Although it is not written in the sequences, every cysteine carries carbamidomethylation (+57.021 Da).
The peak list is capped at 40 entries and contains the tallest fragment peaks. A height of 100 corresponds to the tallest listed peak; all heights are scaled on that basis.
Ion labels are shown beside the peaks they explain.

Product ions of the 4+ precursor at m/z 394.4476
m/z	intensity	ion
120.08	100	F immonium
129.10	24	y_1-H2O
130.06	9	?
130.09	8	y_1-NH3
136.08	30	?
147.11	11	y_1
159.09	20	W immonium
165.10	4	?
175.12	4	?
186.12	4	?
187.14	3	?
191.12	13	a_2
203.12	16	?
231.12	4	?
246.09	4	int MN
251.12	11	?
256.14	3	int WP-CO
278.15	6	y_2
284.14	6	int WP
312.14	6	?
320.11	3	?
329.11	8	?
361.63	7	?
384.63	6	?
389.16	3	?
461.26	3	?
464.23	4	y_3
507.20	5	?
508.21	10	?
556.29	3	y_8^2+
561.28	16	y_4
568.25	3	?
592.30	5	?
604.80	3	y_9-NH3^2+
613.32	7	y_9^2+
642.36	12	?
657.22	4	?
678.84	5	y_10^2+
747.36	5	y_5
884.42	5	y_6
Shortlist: {"AFMNVKHWPWMK": 0.99}
Modified residues: none; Molecular formula: C76H107N19O14S2; Theoretical neutral mass: 1573.7686 Da; Matched intensity: 60%; Backbone bonds with an ion: 9 of 11; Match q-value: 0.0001; Precursor neutral mass: 1573.761 Da; Residues the ladder does not order: A1-F2, V5-K6

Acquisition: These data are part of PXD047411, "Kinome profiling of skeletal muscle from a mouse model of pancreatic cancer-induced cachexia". Species: Mus musculus. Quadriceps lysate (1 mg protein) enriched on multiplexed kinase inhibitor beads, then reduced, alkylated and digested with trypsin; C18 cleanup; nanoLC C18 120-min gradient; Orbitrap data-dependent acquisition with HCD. Digestion enzyme: trypsin. These are HCD spectra acquired on Q Exactive HF.